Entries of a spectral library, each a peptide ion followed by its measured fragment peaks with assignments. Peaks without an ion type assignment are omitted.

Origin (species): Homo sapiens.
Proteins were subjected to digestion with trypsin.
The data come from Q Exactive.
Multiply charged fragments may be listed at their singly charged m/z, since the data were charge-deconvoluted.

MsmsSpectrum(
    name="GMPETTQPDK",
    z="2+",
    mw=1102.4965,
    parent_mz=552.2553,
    mz=[147.111, 161.074, 189.068, 199.107, 227.102, 245.113, 262.139, 328.151, 341.182, 359.191, 429.199, 557.256, 588.298, 689.346, 800.372, 818.390, 897.426, 915.437],
    intensity=[2, 10, 3, 9, 9, 1, 1, 3, 1, 15, 1, 6, 2, 29, 2, 13, 12, 100],
    ann=["y1", "a2", "b2", "PE-CO internal", "PE internal", "y2-NH3", "y2", "PET internal", "y3-H2O", "y3", "PETT internal", "PETTQ internal", "y5", "y6", "y7-H2O", "y7", "y8-H2O", "y8"]
)
Conf.: 0.99